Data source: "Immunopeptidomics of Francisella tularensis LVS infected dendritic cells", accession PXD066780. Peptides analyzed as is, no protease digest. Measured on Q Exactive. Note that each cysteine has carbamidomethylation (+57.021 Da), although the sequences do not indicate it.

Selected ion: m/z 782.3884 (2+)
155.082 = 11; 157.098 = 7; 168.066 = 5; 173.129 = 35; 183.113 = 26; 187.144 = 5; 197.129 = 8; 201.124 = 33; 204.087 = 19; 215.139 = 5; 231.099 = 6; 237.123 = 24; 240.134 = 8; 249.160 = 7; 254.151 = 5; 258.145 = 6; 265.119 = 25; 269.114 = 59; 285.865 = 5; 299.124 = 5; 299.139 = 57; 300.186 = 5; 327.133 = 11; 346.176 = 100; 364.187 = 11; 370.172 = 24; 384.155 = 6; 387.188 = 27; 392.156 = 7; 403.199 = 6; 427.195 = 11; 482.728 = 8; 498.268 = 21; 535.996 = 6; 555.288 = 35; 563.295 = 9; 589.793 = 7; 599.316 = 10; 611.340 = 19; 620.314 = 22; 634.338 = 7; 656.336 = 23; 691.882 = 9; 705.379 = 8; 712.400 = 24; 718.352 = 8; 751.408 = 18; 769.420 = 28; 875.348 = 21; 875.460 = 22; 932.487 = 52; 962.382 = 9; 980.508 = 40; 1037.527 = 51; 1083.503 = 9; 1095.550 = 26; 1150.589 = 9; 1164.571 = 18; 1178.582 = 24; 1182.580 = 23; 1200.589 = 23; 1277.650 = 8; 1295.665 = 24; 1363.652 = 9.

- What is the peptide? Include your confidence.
  VTYYGPSGQKTIYS 0.99

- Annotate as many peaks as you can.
    269.114 y2
  611.340 y5
  980.508 y9
  1037.527 y10
  1200.589 y11
  1363.652 y12
  201.124 b2
  364.187 b3
  1182.580 b11
  1295.665 b12
  183.113 b2-H2O
  346.176 b3-H2O
  1164.571 b11-H2O
  1277.650 b12-H2O
  173.129 a2
  370.172 internal-PSGQ
  384.155 internal-YYG
  498.268 internal-PSGQK
  599.316 internal-PSGQKT